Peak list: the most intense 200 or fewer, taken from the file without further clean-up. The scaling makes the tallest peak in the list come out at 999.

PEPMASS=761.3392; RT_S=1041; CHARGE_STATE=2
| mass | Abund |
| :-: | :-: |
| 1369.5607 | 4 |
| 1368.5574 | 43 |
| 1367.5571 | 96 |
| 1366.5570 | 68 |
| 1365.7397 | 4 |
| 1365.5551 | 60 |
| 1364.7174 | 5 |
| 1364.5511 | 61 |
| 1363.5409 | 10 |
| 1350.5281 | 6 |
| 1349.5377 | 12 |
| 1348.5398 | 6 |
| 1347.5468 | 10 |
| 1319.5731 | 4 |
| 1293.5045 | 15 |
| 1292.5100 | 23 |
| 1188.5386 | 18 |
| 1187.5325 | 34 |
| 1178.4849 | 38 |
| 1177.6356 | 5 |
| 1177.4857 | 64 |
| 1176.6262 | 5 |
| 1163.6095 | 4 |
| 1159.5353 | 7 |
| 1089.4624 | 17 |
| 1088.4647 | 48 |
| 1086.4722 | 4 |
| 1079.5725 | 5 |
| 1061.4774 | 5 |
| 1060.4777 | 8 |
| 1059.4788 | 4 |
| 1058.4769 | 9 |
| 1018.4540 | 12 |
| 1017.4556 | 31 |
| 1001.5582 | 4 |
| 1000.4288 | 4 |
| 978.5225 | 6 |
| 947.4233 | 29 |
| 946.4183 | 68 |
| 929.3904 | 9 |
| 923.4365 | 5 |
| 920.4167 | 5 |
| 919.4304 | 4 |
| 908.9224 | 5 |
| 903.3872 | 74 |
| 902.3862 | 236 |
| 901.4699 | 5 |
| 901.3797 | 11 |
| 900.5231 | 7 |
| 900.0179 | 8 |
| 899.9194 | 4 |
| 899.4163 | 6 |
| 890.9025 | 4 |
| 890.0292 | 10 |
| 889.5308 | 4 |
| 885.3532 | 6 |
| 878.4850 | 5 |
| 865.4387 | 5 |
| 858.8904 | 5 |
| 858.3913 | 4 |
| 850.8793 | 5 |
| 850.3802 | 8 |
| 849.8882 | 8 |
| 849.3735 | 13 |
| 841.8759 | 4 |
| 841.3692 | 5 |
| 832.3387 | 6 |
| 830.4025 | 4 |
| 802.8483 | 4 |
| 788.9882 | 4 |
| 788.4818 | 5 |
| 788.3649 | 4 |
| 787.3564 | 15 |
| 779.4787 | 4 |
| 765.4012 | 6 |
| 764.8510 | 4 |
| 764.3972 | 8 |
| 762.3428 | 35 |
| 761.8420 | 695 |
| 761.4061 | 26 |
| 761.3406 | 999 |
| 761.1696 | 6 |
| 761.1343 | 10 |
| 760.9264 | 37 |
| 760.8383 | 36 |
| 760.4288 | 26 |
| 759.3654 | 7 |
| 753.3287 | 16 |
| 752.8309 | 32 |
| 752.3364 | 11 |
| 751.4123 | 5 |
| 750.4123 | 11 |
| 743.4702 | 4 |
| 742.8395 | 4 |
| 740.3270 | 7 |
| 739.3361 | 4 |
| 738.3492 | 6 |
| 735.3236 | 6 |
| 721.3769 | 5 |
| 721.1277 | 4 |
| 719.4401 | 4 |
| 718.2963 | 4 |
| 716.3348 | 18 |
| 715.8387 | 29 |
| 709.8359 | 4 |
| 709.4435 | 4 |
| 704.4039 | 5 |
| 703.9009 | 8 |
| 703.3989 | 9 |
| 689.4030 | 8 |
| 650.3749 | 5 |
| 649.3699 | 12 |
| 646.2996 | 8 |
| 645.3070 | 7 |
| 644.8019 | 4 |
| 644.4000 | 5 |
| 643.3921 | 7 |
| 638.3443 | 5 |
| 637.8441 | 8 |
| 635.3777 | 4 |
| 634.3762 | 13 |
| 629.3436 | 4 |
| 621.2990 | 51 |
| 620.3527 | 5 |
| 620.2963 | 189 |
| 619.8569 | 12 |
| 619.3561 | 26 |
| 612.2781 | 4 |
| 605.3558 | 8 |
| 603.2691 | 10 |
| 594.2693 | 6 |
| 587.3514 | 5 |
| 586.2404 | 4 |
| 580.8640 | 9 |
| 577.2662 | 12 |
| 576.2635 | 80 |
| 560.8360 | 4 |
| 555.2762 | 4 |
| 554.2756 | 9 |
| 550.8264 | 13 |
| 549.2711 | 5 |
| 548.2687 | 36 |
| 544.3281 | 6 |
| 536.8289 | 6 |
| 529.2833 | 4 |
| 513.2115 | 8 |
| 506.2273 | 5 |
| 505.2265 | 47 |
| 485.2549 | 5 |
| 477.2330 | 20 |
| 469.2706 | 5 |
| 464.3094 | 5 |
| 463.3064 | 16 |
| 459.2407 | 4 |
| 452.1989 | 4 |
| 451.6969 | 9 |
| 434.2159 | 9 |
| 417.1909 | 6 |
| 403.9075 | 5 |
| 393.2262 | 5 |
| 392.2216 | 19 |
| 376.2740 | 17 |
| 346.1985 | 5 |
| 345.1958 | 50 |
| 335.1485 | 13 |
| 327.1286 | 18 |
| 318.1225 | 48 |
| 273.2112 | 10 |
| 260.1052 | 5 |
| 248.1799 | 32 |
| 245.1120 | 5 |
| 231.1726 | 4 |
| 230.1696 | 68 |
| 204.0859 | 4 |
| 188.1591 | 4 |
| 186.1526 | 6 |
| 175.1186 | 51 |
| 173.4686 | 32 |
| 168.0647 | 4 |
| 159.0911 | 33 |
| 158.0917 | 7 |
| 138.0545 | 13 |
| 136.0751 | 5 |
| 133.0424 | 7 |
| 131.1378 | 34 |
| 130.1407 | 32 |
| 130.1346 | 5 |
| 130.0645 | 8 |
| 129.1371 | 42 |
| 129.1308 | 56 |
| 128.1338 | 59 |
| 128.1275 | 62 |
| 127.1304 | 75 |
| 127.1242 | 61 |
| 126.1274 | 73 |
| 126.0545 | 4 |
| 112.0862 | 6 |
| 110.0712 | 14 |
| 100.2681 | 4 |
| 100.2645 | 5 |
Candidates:
* [TMT6plex]-DC[Carbamidomethyl]APNDWVC[Carbamidomethyl]R - 99%
Explained intensity: 74%
Backbone bonds with an ion: 9 of 9
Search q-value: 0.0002
From protein: Palmitoyl-protein thioesterase 1 (CTHT_0037260, G0S7W8)
Position in protein: 157-166
Taxon: Chaetomium thermophilum
Observed mass: 1520.664 Da
Order taken from the database: none
Peaks accounted for: y(1) 175.1186, y(2) 335.1485, y(3) 434.2159, y(4) 620.2963, y(5) 735.3236, y(6) 849.3735, y(7) 946.4183, y(8) 1017.4556, y(9) 1177.4857, b(1) 345.1958, b(2) 505.2265, b(3) 576.2635, b(5) 787.3564, b(6) 902.3862, b(7) 1088.4647, b(8) 1187.5325, y(1)-NH3 158.0917, y(2)-NH3 318.1225, y(3)-NH3 417.1909, y(4)-NH3 603.2691, y(5)-NH3 718.2963, y(6)-NH3 832.3387, y(7)-NH3 929.3904, y(8)-NH3 1000.4288, b(6)-NH3 885.3532, a(2) 477.2330, a(3) 548.2687, a(5) 759.3654, a(8) 1159.5353, p-H2O^2 752.3364, p-NH3^2 752.8309, p^2 761.3406, internal VC[Carbamidomethyl] 260.1052, internal PND 327.1286, internal PNDW 513.2115, internal PNDWV 612.2781, Imm-R-NH3 112.0862, Imm-C(cam) 133.0424, Imm-W 159.0911, whole tag 230.1696, tag reporter 126.1274, tag reporter 127.1242, tag reporter 127.1304, tag reporter 128.1275, tag reporter 128.1338, tag reporter 129.1308, tag reporter 129.1371, tag reporter 130.1346, tag reporter 130.1407, tag reporter 131.1378, whole tag 13C 231.1726, b(1) 13C 346.1985, b(2) 13C 506.2273, a(3) 13C 549.2711, b(3) 13C 577.2662, y(4) 13C 621.2990, p-NH3^2 13C 753.3287, p^2 13C 761.8420, p^2 13C2 762.3428, b(5) 13C 788.3649, y(6) 13C 850.3802, b(6) 13C 903.3872, y(7) 13C 947.4233, y(8) 13C 1018.4540, b(7) 13C 1089.4624, y(9) 13C 1178.4849, b(8) 13C 1188.5386

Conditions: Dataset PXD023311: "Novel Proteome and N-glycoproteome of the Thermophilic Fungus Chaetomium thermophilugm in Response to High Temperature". Origin (species): Thermochaetoides thermophila. Recorded for this sample: strain: CGMCC 3.17990; material: mycelium; medium: CCM medium; time: 3 days growth; temperature: 30, 50 and 55 °C mixed in one TMT set; fraction: 9. Digestion enzyme: trypsin. MS/MS on Q Exactive Plus, fragmentation by HCD.